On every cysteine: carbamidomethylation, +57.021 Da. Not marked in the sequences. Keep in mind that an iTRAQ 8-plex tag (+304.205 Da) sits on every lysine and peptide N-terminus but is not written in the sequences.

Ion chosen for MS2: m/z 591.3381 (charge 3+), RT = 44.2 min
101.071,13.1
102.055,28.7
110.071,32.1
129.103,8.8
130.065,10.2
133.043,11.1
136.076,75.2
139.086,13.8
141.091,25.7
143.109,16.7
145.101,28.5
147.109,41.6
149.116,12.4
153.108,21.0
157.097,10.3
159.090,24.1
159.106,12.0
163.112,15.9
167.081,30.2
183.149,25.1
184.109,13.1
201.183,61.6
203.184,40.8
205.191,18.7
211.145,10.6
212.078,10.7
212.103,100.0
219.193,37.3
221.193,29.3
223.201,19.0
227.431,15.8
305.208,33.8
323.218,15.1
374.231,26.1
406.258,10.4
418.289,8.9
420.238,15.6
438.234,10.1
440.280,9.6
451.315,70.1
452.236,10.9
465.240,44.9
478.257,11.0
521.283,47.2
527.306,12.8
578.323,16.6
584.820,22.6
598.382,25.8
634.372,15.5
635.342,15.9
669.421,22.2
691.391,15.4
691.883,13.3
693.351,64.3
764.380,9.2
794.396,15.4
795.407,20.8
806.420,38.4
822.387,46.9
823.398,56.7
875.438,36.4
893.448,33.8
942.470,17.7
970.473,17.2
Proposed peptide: TDLGDSPLAFK
Certainty: 0.99
Modifications: only the fixed ones
Chemical formula: C66[13C]14H130N18[15N]2O24
Calculated mass: 1770.9977 Da
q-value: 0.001
Observed mass: 1770.992 Da
Fragment annotation: 451.32 = y1, 598.38 = y2, 669.42 = y3, 440.28 = y5++, 406.26 = b1, 521.28 = b2, 634.37 = b3, 691.39 = b4, 806.42 = b5, 893.45 = b6, 875.44 = b6-H2O

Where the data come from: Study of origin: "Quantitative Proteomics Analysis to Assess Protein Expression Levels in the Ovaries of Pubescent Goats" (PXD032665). Organism: Capra hircus. Sample conditions: strain: Anhui white goat; material: ovary; itraq mix: prepubertal and pubertal ovaries. Enzyme used for proteolysis: trypsin. Data acquired on Q Exactive HF.